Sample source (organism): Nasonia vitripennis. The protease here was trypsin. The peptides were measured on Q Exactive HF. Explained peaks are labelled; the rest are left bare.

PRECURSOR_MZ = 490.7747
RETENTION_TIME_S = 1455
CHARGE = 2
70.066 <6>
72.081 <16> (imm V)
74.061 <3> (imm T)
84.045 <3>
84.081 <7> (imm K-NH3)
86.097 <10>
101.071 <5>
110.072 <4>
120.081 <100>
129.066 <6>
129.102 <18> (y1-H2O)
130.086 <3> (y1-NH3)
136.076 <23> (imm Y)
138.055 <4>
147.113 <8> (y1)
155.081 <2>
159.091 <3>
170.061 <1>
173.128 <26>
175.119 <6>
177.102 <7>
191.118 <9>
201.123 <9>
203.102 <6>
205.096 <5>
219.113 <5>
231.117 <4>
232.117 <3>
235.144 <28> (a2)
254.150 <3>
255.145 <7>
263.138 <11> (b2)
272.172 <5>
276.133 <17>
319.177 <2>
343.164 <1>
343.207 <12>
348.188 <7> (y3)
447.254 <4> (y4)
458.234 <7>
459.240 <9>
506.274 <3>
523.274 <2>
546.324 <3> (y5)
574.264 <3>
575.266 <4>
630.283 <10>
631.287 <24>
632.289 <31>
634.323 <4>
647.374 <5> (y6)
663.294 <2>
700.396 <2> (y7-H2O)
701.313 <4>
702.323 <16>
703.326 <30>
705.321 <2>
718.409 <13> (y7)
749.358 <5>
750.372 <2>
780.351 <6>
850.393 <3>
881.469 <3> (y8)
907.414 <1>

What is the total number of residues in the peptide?
A total of 9 residues.

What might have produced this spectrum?
1) VYATVVNSK, probability 99%

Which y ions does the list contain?
y1, y3, y4, y5, y6, y7 and y8.

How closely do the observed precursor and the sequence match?
Calculated m/z: 490.7742; error: +1.0 ppm.

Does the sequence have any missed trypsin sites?
None present.